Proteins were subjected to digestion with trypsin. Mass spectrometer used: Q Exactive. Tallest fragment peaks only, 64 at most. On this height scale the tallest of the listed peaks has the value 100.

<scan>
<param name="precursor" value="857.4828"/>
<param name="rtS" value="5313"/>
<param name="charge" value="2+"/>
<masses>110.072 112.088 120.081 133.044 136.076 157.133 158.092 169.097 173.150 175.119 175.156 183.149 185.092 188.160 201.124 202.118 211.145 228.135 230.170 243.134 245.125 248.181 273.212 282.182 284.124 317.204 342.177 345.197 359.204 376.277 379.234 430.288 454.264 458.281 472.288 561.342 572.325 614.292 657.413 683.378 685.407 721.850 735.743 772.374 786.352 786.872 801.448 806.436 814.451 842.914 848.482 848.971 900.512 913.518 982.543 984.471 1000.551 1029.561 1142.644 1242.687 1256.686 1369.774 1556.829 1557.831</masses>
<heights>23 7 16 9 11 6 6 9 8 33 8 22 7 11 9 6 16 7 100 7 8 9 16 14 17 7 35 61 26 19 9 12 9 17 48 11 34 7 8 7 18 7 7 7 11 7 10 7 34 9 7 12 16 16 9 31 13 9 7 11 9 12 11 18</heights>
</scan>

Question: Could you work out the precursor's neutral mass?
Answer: That works out to 1712.951 Da: (m/z − 1.00728) × 2.

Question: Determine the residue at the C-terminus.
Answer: R, that is, arginine.

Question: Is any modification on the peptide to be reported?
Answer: Yes, the following: a TMT 6/10/11-plex tag on the N-terminus.

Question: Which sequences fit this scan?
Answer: {"[+229.1629]-DLNLEVSIELPSR": 0.99}

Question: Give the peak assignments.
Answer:
mz,ion
175.119,y1
359.204,y3
472.288,y4
801.448,y7
900.512,y8
1029.561,y9
1142.644,y10
1256.686,y11
1369.774,y12
345.197,b1
458.281,b2
572.325,b3
685.407,b4
814.451,b5
913.518,b6
1000.551,b7
1242.687,b9
158.092,y1-NH3
245.125,y2-NH3
342.177,y3-NH3
982.543,b7-H2O
317.204,a1
430.288,a2
657.413,a4
848.482,p-H2O++
848.971,p-NH3++
183.149,internal LP-CO
185.092,internal PS
201.124,internal SI
211.145,internal LP
228.135,internal LN
243.134,internal LE
112.088,immonium R-NH3
230.170,whole tag

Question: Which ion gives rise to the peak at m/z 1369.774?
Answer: You are looking at y12 at m/z 1369.774, which corresponds to the last 12 residues (LNLEVSIELPSR), charge 1+.